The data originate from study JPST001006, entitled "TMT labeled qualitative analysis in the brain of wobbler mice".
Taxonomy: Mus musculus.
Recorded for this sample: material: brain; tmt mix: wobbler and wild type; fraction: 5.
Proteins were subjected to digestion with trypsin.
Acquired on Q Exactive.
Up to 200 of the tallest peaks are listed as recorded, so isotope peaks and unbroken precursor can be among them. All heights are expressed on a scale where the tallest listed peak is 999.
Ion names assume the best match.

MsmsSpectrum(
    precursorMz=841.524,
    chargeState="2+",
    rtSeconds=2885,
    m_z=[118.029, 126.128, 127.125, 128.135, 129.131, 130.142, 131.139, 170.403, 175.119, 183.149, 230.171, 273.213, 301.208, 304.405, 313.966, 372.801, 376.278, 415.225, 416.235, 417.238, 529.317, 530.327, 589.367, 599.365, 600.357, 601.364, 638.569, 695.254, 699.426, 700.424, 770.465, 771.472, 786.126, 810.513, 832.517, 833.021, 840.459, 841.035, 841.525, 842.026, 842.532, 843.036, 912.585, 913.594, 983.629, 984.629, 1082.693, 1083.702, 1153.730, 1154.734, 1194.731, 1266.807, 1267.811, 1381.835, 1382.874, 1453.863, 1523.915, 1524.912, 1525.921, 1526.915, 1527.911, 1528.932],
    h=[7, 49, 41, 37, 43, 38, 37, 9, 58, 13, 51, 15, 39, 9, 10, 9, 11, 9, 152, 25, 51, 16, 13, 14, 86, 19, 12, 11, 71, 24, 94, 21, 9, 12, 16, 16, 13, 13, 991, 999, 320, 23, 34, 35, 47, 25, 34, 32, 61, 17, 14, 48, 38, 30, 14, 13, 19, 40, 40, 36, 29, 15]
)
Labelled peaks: 175.119 -> y1 +R, 912.585 -> y8, 983.629 -> y9 +A, 1082.693 -> y10 +V, 1153.730 -> y11 +A, 1266.807 -> y12 +I, 1381.835 -> y13 +D, 301.208 -> b1 +(+229.16)-A, 416.235 -> b2 +D, 529.317 -> b3 +I, 600.357 -> b4 +A, 699.426 -> b5 +V, 770.465 -> b6 +A, 1194.731 -> b10, 273.213 -> a1, 832.517 -> parent-H2O²⁺, 841.525 -> parent²⁺, 230.171 -> cleaved tag, 126.128 -> reporter ion, 127.125 -> reporter ion, 128.135 -> reporter ion, 129.131 -> reporter ion, 130.142 -> reporter ion, 131.139 -> reporter ion, 417.238 -> b2 isotope, 601.364 -> b4 isotope, 700.424 -> b5 isotope, 771.472 -> b6 isotope, 833.021 -> parent-H2O²⁺ isotope, 842.026 -> parent²⁺ isotope, 842.532 -> parent²⁺ 2nd isotope, 843.036 -> parent²⁺ 3rd isotope, 913.594 -> y8 isotope, 984.629 -> y9 isotope, 1083.702 -> y10 isotope, 1154.734 -> y11 isotope, 1267.811 -> y12 isotope
Putative peptide: (+229.16)-ADIAVAPLTITLVR (confidence 0.99)
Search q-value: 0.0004
Protein: Glutamate receptor 3 (Gria3, Q9Z2W9)
Residues: 496-509
Organism: Mus musculus
Measured neutral mass: 1681.033 Da
Order not shown by the fragments: P7-I10, T11-V13